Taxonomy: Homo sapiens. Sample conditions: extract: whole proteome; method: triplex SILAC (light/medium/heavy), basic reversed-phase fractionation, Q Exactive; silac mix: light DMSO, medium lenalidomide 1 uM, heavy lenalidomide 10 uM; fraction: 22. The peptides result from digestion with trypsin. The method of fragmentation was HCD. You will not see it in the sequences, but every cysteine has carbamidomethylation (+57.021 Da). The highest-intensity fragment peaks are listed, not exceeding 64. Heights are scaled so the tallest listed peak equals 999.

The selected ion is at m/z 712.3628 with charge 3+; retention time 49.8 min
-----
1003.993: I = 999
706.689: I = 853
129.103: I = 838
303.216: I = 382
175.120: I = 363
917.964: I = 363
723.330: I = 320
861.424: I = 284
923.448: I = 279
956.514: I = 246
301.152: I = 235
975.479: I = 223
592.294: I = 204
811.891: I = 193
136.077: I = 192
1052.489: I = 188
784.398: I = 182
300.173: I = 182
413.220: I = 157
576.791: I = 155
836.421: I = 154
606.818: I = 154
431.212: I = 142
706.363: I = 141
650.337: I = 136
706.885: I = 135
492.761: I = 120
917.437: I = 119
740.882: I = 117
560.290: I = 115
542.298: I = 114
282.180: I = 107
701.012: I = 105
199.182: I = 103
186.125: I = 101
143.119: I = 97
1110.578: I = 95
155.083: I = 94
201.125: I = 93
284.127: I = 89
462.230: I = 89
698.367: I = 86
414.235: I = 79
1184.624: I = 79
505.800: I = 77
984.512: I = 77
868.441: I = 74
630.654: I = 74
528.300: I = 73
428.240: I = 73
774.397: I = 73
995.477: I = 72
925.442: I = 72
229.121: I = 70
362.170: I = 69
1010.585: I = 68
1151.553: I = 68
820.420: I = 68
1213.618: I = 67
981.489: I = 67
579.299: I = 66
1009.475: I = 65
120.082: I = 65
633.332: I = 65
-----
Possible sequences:
* KGDIVARDEVESLMCEKR - 0.99
Chemical formula: C87H151N27O31S2
Theoretical neutral mass: 2134.0511 Da
Protein match: Serine/threonine-protein kinase N1 (PKN1, Q16512)
Protein positions: 648-665
Precursor neutral mass: 2134.067 Da
Order taken from the database: A6-D8, C15-E16
Marked peaks: y17^2+ 1003.993 | p-17^3+ 706.689 | y2 303.216 | y1 175.120 | y15^2+ 917.964 | y5 723.330 | y14^2+ 861.424 | y7 923.448 | b3 301.152 | y16^2+ 975.479 | y4 592.294 | y13^2+ 811.891 | y8 1052.489 | y6 836.421 | b11^2+ 606.818 | p-18^3+ 706.363 | b12^2+ 650.337 | b13^2+ 706.885 | b9^2+ 492.761 | b10^2+ 542.298 | b2 186.125 | int. SL 201.125 | b3-17 284.127 | y7^2+ 462.230 | b13-17^2+ 698.367 | b4 414.235 | b9 984.512 | b8^2+ 428.240 | y17-17^2+ 995.477 | int. DI 229.121 | y5^2+ 362.170 | y9 1151.553